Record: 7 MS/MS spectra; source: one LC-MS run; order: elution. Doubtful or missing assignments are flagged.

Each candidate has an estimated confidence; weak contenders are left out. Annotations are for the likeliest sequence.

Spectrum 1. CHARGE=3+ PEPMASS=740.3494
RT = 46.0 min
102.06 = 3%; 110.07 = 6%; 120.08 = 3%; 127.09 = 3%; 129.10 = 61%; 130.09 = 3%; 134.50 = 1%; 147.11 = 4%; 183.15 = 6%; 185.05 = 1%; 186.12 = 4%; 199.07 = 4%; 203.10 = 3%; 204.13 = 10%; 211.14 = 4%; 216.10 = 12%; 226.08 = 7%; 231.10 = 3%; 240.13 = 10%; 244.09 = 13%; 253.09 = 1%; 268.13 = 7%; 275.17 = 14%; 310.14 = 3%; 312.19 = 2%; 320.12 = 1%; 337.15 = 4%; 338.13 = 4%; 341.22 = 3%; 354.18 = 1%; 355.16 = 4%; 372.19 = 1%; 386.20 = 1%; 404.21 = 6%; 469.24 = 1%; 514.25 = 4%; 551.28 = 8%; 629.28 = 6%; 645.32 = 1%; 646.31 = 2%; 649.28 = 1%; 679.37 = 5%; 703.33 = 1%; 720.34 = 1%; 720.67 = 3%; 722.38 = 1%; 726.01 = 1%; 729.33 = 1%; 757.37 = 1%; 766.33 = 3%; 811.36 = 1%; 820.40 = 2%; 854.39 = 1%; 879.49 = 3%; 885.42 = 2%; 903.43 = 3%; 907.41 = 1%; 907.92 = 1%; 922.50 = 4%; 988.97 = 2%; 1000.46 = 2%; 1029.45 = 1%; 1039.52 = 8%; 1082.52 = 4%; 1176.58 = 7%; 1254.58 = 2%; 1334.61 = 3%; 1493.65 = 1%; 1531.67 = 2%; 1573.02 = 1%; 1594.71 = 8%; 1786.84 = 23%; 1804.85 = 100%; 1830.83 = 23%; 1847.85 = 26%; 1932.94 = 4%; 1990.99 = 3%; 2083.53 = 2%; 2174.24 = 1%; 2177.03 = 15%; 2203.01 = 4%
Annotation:
y1 +K: 147.11
y2 +G: 204.13
y3 +A: 275.17
y4 +E: 404.21
y5 +F: 551.28
y6 +K: 679.37
y8 +SL: 879.49
y9 +C(cam): 1039.52
y10 +H: 1176.58
y11^2+ +D: 646.31
y14 +TSD: 1594.71
y15^2+ +L: 854.39
y16 +P: 1804.85
b2 +NE: 244.09
b15^2+: 907.92
y1-H2O: 129.10
y1-NH3: 130.09
y2-H2O: 186.12
y16-H2O: 1786.84
b2-H2O: 226.08
a2: 216.10
a3: 386.20
PL-CO internal: 183.15
PL internal: 211.14
DH internal: 253.09
PLT internal: 312.19
PLTSD internal: 514.25
PLTSDD internal: 629.28
immonium E: 102.06
immonium H: 110.07
immonium F: 120.08
Top hit: NEK(ac)PLTSDDHC(cam)SLKFEAGK selected as M+1
Match probability: 0.99
Runners-up: nothing close
Modifications: acetylation on K3 and carbamidomethylation on C11 | Theoretical neutral mass: 2217.0372 Da | Explained intensity: 65% | Backbone bonds with an ion: 14 of 18 | Residues the ladder does not order: N1-E2, T6-D8, S12-L13

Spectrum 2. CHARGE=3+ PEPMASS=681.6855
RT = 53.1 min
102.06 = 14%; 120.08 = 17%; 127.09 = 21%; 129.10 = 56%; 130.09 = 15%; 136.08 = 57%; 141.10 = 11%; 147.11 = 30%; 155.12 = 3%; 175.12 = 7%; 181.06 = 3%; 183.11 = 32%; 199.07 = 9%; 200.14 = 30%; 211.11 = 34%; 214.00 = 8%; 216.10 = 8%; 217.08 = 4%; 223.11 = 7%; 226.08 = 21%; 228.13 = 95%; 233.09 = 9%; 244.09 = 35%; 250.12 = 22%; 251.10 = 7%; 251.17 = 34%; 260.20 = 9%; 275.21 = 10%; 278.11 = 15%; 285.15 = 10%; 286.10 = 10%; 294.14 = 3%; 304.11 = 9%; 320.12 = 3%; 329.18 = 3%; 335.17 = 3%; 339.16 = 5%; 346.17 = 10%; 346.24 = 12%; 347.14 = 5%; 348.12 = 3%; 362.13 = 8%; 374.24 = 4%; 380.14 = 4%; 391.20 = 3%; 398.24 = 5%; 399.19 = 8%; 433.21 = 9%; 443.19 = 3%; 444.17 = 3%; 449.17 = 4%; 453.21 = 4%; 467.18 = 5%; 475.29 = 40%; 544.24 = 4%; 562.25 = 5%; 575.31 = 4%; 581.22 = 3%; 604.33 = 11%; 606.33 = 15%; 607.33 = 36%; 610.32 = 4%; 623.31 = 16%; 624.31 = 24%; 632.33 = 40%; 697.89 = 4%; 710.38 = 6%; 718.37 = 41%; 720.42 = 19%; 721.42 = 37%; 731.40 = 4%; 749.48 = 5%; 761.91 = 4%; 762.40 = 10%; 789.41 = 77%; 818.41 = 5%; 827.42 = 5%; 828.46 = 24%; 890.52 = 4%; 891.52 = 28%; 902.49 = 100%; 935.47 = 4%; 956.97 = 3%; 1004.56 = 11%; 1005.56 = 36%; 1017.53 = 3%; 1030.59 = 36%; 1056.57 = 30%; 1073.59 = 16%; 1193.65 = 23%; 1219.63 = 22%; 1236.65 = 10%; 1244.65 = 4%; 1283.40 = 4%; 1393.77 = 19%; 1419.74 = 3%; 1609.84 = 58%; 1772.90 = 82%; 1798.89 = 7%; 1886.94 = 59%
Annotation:
y1 +K: 147.11
y2 +K: 275.21
y3 +A: 346.24
y4 +E: 475.29
y5 +E: 604.33
y6 +N: 718.37
y7 +A: 789.41
y8 +L: 902.49
b2 +IN: 228.13
b3 +Y: 391.20
y1-H2O: 129.10
y1-NH3: 130.09
b2-NH3: 211.11
a2: 200.14
SES-H2O internal: 286.10
SES internal: 304.11
EAK internal: 329.18
YSE-H2O internal: 362.13
YSE internal: 380.14
ANEE internal: 444.17
YSES internal: 467.18
immonium E: 102.06
immonium Y: 136.08
Top hit: INYSESLYK(ac)LANEEAKK selected as M+1
Match probability: 0.70
Runners-up: (ac)-INYSESLYKLANEEAKK selected as M+1 (0.30)
Localization is not certain.

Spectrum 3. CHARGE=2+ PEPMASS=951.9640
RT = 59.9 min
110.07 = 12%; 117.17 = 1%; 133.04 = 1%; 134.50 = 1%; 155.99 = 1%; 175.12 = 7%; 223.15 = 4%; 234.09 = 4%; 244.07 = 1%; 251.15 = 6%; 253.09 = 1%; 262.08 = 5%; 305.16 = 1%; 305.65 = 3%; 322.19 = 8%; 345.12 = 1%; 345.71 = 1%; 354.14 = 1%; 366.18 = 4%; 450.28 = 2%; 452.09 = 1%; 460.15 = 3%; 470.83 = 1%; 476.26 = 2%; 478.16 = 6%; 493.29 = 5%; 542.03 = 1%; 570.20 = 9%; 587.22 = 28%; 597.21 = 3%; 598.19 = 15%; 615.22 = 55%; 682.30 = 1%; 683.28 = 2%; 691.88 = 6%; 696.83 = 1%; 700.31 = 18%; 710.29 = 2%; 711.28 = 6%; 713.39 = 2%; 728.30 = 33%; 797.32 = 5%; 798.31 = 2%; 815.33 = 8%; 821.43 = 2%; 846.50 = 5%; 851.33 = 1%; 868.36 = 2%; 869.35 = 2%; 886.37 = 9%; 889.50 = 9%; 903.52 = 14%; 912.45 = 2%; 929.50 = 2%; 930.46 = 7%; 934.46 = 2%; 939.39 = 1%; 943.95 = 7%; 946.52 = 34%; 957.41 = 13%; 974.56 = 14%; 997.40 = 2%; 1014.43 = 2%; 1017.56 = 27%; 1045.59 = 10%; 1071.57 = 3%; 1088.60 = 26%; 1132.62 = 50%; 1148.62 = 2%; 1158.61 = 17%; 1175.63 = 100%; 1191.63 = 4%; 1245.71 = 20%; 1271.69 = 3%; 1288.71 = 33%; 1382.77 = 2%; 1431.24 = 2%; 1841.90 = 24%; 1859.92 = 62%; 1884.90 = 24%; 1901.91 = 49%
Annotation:
y1 +R: 175.12
y2 +F: 322.19
y3 +K(carb): 493.29
y6 +PWL: 889.50
y7 +G: 946.52
y8 +A: 1017.56
y9 +A: 1088.60
y10 +S: 1175.63
y11 +I: 1288.71
y12^2+ +H: 713.39
y14^2+ +TD: 821.43
b2 +C(cam)T: 262.08
b4 +TD: 478.16
b5 +H: 615.22
b6 +I: 728.30
b7 +S: 815.33
b8 +A: 886.37
b9 +A: 957.41
b10 +G: 1014.43
y2-NH3: 305.16
y3-NH3: 476.26
y7-NH3: 929.50
y9-NH3: 1071.57
y10-NH3: 1158.61
y11-NH3: 1271.69
b2-H2O: 244.07
b3-H2O: 345.12
b4-H2O: 460.15
b5-H2O: 597.21
b6-H2O: 710.29
b7-H2O: 797.32
b8-H2O: 868.36
b9-H2O: 939.39
a1: 133.04
a2: 234.09
a5: 587.22
a6: 700.31
HI-CO internal: 223.15
HI internal: 251.15
DH internal: 253.09
TDH internal: 354.14
DHI internal: 366.18
immonium H: 110.07
Top hit: C(cam)TTDHISAAGPWLK(carb)FR
Match probability: 0.90
Runners-up: nothing close
Modifications: carbamidomethylation on C1 and carbamylation on K14 | Theoretical neutral mass: 1901.9207 Da | Precursor mass error: -3.8 ppm | Explained intensity: 58% | Backbone bonds with an ion: 11 of 15 | Residues the ladder does not order: C1-T2, T3-D4, P11-L13

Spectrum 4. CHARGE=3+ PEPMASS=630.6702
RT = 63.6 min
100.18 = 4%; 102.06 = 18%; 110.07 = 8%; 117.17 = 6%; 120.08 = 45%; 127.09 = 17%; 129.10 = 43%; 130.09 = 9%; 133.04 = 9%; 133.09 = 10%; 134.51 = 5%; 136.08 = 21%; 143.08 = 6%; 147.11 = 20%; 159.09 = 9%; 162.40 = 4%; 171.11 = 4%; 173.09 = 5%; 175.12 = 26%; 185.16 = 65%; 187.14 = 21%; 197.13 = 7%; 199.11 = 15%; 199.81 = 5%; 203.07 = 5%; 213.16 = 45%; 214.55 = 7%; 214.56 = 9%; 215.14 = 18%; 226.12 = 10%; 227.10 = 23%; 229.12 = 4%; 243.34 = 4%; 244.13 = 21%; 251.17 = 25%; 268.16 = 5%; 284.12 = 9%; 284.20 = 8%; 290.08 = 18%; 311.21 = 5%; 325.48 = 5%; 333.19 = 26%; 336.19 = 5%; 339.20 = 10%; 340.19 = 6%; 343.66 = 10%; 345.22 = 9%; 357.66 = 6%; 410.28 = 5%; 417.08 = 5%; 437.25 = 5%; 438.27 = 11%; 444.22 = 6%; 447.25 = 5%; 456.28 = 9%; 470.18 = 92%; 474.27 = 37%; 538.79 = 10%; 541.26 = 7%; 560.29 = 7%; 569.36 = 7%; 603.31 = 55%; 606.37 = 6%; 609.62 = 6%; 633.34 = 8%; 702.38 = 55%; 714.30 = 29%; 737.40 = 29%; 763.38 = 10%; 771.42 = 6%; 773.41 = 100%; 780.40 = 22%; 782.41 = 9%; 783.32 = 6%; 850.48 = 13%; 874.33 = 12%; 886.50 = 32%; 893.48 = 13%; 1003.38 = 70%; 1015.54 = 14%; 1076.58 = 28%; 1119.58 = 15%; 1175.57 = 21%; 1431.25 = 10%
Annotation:
y1 +K: 147.11
y2 +W: 333.19
y4 +K(carb)E: 633.34
y5 +F: 780.40
y6 +L: 893.48
y6^2+: 447.25
y8 +PE: 1119.58
y8^2+: 560.29
b2 +IV: 213.16
b3 +A: 284.20
b5 +AT: 456.28
b6 +L: 569.36
b8 +SD: 771.42
y1-H2O: 129.10
y1-NH3: 130.09
y3-H2O: 444.22
y5-NH3: 763.38
b5-H2O: 438.27
a2: 185.16
AAT-H2O internal: 226.12
AAT internal: 244.13
PEL internal: 340.19
immonium E: 102.06
immonium F: 120.08
immonium W: 159.09
Top hit: IVAATLSDPELFK(carb)EWK
Match probability: 0.90
Runners-up: nothing close
Modifications: carbamylation on K13 | Theoretical neutral mass: 1888.9935 Da | Precursor mass error: -2.5 ppm | Explained intensity: 31% | Backbone bonds with an ion: 10 of 15 | Residues the ladder does not order: I1-V2, A4-T5, S7-D8, P9-E10, K13-E14

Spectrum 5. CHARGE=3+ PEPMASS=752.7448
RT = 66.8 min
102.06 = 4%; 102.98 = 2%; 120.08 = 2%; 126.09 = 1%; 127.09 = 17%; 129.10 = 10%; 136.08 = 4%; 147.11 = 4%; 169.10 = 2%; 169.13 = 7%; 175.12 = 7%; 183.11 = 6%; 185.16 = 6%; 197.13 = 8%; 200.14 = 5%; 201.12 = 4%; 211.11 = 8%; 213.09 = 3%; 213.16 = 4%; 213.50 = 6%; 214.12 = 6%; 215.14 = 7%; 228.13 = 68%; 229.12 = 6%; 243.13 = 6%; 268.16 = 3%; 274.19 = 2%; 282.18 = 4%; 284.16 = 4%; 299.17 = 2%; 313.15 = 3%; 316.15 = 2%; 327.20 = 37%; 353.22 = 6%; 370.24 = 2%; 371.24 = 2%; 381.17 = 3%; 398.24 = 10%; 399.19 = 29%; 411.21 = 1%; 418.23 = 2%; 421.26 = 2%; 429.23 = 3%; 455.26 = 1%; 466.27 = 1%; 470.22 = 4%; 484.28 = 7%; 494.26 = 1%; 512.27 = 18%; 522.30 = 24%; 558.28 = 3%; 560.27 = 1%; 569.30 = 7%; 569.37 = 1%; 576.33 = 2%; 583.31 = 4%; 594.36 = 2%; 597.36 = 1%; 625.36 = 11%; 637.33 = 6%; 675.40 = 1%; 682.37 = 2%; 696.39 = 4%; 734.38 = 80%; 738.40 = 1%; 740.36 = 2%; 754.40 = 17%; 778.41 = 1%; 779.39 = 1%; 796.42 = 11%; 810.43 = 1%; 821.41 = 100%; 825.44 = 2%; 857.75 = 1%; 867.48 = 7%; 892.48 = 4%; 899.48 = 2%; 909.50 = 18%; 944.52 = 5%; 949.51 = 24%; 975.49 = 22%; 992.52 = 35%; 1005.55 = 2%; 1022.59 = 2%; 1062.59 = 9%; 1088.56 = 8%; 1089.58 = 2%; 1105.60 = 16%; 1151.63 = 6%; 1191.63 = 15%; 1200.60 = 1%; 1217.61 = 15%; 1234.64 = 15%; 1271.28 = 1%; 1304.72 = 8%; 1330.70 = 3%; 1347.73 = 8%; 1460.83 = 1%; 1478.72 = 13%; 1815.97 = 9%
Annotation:
y1 +R: 175.12
y2 +V: 274.19
y3 +F: 421.26
y4 +T: 522.30
y5 +D: 637.33
y6 +P: 734.38
y7 +S: 821.41
y7^2+: 411.21
y8 +K(carb): 992.52
y9 +I: 1105.60
y10 +E: 1234.64
y11 +I: 1347.73
b2 +LN: 228.13
b3 +V: 327.20
b4 +A: 398.24
b6 +PV: 594.36
b8 +SD: 796.42
b9 +I: 909.50
b10 +I: 1022.59
b11 +E: 1151.63
y8-NH3: 975.49
y10-NH3: 1217.61
y11-NH3: 1330.70
b2-NH3: 211.11
b8-H2O: 778.41
b8-NH3: 779.39
b9-NH3: 892.48
b10-NH3: 1005.55
a2: 200.14
a4: 370.24
AP internal: 169.10
PV-CO internal: 169.13
PV internal: 197.13
DI-CO internal: 201.12
PD internal: 213.09
NV internal: 214.12
IE-CO internal: 215.14
DI internal: 229.12
IE internal: 243.13
VAP internal: 268.16
PVS internal: 284.16
SDI internal: 316.15
PVSD internal: 399.19
SDII internal: 429.23
PVSDI internal: 512.27
PDTFV internal: 560.27
PVSDII internal: 625.36
immonium E: 102.06
immonium F: 120.08
Top hit: LNVAPVSDIIEIK(carb)SPDTFVR
Match probability: 0.90
Runners-up: nothing close
Modifications: carbamylation on K13 | Theoretical neutral mass: 2255.2161 Da | Precursor mass error: -1.6 ppm | Explained intensity: 72% | Backbone bonds with an ion: 16 of 19 | Residues the ladder does not order: L1-N2, P5-V6, S7-D8

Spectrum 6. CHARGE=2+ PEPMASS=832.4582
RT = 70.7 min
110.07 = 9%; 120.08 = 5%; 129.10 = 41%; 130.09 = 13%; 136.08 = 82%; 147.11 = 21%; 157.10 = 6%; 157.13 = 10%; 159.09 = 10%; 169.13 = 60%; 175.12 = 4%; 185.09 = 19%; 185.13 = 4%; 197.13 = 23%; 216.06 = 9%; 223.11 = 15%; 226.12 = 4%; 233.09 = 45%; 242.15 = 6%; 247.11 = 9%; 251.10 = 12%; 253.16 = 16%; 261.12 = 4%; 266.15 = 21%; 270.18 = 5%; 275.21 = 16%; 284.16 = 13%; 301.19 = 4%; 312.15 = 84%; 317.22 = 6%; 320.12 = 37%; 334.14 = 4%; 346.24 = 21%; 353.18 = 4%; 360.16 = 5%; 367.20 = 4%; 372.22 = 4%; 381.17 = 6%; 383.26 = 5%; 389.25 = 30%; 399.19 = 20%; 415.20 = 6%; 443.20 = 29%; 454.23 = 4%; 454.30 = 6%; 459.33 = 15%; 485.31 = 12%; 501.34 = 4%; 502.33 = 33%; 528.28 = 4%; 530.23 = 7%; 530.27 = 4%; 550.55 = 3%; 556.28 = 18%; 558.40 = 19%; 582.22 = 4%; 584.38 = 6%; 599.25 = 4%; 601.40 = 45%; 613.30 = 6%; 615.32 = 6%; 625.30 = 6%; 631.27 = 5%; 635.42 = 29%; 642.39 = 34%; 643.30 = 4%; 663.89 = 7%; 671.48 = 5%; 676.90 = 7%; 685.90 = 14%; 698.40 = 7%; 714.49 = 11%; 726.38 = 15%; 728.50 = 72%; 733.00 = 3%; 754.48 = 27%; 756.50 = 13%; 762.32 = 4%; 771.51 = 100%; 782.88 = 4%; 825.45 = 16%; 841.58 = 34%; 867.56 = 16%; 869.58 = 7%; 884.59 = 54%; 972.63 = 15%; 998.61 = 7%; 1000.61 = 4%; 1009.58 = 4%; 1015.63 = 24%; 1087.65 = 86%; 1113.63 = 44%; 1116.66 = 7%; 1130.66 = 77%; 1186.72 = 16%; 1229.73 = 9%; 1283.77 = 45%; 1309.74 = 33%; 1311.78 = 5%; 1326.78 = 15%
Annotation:
y1 +K: 147.11
y3 +AK(carb): 389.25
y4 +L: 502.33
y5 +V: 601.40
y6 +I: 714.49
y7 +G: 771.51
y8 +L: 884.59
y9 +M: 1015.63
y10 +D: 1130.66
y11 +V: 1229.73
y12 +P: 1326.78
y12^2+: 663.89
b2 +YS: 251.10
y1-H2O: 129.10
y1-NH3: 130.09
y2-NH3: 301.19
y3-NH3: 372.22
y4-NH3: 485.31
y5-NH3: 584.38
y7-NH3: 754.48
y8-NH3: 867.56
y9-NH3: 998.61
y10-NH3: 1113.63
b2-H2O: 233.09
b3-H2O: 320.12
b6-H2O: 631.27
b7-H2O: 762.32
a2: 223.11
SP-CO internal: 157.10
LA-CO internal: 157.13
PV-CO internal: 169.13
SP internal: 185.09
LA internal: 185.13
PV internal: 197.13
SPV-H2O internal: 266.15
GIV internal: 270.18
SPV internal: 284.16
PVD internal: 312.15
DML internal: 360.16
LGIV internal: 383.26
SPVD internal: 399.19
PVDM internal: 443.20
PVDML internal: 556.28
PVDMLG internal: 613.30
immonium Y: 136.08
Top hit: YSSPVDMLGIVLAK(carb)K
Match probability: 0.85
Runners-up: nothing close
Modifications: carbamylation on K14 | Theoretical neutral mass: 1662.9015 Da | Precursor mass error: +0.2 ppm | Explained intensity: 61% | Backbone bonds with an ion: 12 of 14 | Residues the ladder does not order: Y1-S2, A13-K14

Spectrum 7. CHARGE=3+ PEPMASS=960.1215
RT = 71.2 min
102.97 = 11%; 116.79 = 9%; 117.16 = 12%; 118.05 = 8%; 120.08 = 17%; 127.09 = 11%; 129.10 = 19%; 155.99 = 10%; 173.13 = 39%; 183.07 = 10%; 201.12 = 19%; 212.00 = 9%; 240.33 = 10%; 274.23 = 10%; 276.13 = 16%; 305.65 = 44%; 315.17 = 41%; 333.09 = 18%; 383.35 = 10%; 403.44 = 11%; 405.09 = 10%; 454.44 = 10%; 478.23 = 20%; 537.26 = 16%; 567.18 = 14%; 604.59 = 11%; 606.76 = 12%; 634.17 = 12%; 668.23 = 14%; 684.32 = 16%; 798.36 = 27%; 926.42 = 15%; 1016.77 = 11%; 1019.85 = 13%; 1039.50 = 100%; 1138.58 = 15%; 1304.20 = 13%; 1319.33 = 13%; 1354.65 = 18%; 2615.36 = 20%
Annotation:
y5: 537.26
y6 +F: 684.32
y7 +N: 798.36
y8 +Q: 926.42
y9 +L: 1039.50
y10 +V: 1138.58
y12 +DT: 1354.65
b2 +SI: 201.12
b3 +N: 315.17
b4 +Y: 478.23
y1-H2O: 129.10
a2: 173.13
FQ internal: 276.13
NYC(cam)E internal: 567.18
immonium F: 120.08
Top hit: SINYC(cam)ETPK(ac)FQLDTVLQNFSSDTK selected as M+1
Match probability: 0.85
Runners-up: nothing close
Modifications: carbamidomethylation on C5 and acetylation on K9 | Theoretical neutral mass: 2876.3538 Da | Explained intensity: 55% | Backbone bonds with an ion: 10 of 23 | Residues the ladder does not order: S1-I2, C5-L12, D13-T14, S20-K24

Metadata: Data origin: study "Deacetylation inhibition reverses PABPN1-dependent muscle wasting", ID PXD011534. Source species: Mus musculus. The study asks how reduced PABPN1 levels cause muscle wasting by comparing proteome and acetylome of mouse muscles expressing shRNA against PABPN1 with control muscles. Acetylated peptides were enriched with anti-acetyl-lysine beads and analysed alongside total proteomes. The sample: genotype: PABPN1 knockdown (shRNA); extract: acetyl-lysine peptide enrichment. Proteolytic enzyme: trypsin. The experiment used Q Exactive as its mass spectrometer.